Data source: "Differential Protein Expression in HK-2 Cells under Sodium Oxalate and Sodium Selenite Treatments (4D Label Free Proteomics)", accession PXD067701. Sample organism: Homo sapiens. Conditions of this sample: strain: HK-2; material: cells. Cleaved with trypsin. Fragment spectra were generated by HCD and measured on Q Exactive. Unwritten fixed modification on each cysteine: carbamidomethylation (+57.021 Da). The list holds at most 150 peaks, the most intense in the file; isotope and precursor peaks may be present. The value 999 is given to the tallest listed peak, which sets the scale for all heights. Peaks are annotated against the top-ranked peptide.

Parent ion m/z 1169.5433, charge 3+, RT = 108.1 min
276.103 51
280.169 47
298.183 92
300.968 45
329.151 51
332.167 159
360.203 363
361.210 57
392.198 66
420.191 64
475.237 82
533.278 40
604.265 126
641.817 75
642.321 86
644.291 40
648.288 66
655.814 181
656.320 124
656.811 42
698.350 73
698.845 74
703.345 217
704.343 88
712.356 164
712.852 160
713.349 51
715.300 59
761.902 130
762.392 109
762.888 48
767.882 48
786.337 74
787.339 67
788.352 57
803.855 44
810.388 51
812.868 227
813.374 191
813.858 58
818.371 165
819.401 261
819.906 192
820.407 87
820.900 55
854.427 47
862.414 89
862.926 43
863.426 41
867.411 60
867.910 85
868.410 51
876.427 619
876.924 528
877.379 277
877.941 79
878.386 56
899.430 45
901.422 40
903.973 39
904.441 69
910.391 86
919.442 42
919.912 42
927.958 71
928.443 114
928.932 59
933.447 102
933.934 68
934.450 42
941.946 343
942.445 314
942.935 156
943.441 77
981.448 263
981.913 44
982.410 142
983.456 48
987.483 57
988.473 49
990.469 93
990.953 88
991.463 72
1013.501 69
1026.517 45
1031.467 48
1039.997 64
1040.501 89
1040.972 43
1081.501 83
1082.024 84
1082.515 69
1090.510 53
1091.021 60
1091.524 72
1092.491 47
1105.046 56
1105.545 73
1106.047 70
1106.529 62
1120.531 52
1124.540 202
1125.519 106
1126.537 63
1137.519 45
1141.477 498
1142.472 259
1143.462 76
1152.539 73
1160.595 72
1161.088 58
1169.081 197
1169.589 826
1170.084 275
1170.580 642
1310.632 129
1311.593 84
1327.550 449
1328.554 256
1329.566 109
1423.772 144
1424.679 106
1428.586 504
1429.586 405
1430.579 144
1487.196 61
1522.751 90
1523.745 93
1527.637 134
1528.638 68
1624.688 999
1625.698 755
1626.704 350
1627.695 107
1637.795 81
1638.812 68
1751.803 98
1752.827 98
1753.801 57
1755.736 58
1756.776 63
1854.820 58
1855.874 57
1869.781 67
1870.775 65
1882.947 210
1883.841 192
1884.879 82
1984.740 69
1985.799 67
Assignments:
  360.203 y3 +GQR
  475.237 y4 +D
  604.265 y5 +E
  703.345 y6 +V
  818.371 y7 +D
  1141.477 y9 +CY
  1327.550 y10 +W
  1428.586 y11 +T
  1527.637 y12 +V
  1624.688 y13 +P
  812.868 y13^2
  1755.736 y14 +M
  1869.781 y15 +N
  332.167 b3 +SML
  987.483 b8
  1124.540 b9 +H
  1310.632 b10 +W
  655.814 b10^2
  712.356 b11^2 +I
  1522.751 b12 +V
  761.902 b12^2
  1637.795 b13 +D
  819.401 b13^2
  1751.803 b14 +N
  876.427 b14^2
  941.946 b15^2 +M
  990.469 b16^2 +P
  1039.997 b17^2 +V
  1090.510 b18^2 +T
  803.855 y13-H2O^2
  1106.529 b9-H2O
  810.388 b13-H2O^2
  867.411 b14-H2O^2
  867.910 b14-NH3^2
  933.447 b15-NH3^2
  981.448 b16-H2O^2
  1031.467 b17-NH3^2
  1081.501 b18-H2O^2
  1082.024 b18-NH3^2
  1753.801 precursor^2
  644.291 internal PVTWC
  361.210 y3 13C
  656.320 b10^2 13C
  704.343 y6 13C
  712.852 b11^2 13C
  713.349 b11^2 13C2
  813.374 y13^2 13C
  819.906 b13^2 13C
  820.407 b13^2 13C2
  868.410 b14-NH3^2 13C
  876.924 b14^2 13C
  942.445 b15^2 13C
  1040.501 b17^2 13C
  1091.021 b18^2 13C
  1091.524 b18^2 13C2
  1142.472 y9 13C
  1328.554 y10 13C
  1329.566 y10 13C2
  1429.586 y11 13C
  1430.579 y11 13C2
  1523.745 b12 13C
  1528.638 y12 13C
  1625.698 y13 13C
  1626.704 y13 13C2
  1627.695 y13 13C3
  1638.812 b13 13C
  1870.775 y15 13C
Sequences that fit:
- SMLLNYQHHWIVDNMPVTWCYDVEDGQR: 0.99
Formula: C155H224N42O46S3
Explained intensity: 62%
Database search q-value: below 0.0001
Source protein: Transmembrane 9 superfamily member 2 (TM9SF2, Q99805)
Location: 145-172
Organism: Homo sapiens